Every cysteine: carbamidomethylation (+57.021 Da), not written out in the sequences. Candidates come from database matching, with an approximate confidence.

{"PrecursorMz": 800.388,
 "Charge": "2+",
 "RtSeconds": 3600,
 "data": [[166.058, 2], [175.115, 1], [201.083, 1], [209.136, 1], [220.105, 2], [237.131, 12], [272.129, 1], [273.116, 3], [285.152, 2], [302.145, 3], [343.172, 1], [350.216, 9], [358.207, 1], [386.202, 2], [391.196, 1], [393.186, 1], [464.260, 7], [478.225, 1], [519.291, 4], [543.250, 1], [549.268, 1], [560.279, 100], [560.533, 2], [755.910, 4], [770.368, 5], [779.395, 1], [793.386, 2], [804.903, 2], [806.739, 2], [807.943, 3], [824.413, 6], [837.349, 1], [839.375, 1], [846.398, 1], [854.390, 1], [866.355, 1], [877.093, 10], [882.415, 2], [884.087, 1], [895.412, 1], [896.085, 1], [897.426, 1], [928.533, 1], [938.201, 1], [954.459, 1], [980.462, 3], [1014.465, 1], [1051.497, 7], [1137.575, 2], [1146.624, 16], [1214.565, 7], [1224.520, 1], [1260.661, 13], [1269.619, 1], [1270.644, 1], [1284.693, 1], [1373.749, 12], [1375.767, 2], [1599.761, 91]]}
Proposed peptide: TGNLYAEEVAEFEK
Match confidence: 0.90
Formula: C71H106N16O26; Matched intensity: 31%; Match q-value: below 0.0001; Precursor neutral mass: 1598.761 Da
Peak identities: 980.462 [y(8)], 1051.497 [y(9) +A], 1214.565 [y(10) +Y], 273.116 [b(3) +TGN], 386.202 [b(4) +L], 549.268 [b(5) +Y], 358.207 [a(4)], 1599.761 [precursor]

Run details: In terms of species, the sample is from Cuniculiplasma divulgatum. Recorded for this sample: strain: S5 (JCM 30642T); material: cells; medium: modified DSMZ medium 88. Proteolysis was carried out with trypsin.